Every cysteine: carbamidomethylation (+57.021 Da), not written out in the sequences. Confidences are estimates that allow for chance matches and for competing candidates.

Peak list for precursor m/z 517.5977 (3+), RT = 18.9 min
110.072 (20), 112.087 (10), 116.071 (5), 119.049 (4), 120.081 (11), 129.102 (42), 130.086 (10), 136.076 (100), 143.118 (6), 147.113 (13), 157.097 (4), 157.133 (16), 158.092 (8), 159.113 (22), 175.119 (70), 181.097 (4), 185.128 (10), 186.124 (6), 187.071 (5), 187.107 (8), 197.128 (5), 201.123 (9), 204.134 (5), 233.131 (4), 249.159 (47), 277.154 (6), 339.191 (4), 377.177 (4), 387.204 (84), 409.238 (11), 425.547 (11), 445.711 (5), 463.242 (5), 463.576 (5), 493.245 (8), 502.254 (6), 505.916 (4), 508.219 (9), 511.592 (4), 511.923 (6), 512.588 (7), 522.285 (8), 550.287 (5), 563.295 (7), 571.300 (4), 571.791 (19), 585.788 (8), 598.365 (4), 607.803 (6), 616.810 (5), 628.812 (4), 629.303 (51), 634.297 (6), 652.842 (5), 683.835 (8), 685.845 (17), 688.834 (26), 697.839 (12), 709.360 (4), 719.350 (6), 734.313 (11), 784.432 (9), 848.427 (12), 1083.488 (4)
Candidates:
1) YIDLRRPEMSDR - very high
Mods: none
Matched intensity: 61%
Bond coverage: 8 of 11
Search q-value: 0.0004
Protein match: Aspartate--tRNA ligase (aspS, B6EGJ1)
Protein positions: 126-137
Taxon: Aliivibrio salmonicida
Labelled peaks:
112.087 → imm(R-NH3)
136.076 → imm(Y)
158.092 → y1-NH3+
175.119 → y1+
249.159 → a2+
277.154 → b2+
377.177 → y3+
387.204 → y9+++
409.238 → b6++
425.547 → y10+++
445.711 → y7++
463.242 → y11+++
463.576 → y11+++ 13C
508.219 → y4+
511.592 → p-H2O+++
511.923 → p-NH3+++
522.285 → b8++
571.300 → y9-H2O++
571.791 → y9-NH3++
628.812 → y10-H2O++
629.303 → y10-NH3++
685.845 → y11-NH3++
688.834 → b11++
734.313 → y6+

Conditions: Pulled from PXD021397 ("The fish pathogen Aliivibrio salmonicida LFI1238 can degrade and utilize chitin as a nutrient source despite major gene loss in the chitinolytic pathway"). Sample origin: Aliivibrio salmonicida LFI1238. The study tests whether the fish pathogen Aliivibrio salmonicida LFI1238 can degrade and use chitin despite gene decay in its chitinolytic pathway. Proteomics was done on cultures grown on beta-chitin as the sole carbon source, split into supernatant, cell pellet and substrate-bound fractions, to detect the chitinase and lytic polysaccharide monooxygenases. Recorded for this sample: strain: LFI1238; medium: minimal medium with 1% beta-chitin as sole carbon source; time: mid-exponential phase. Protease used: trypsin. For these measurements the instrument was Q Exactive and fragmentation was done by HCD.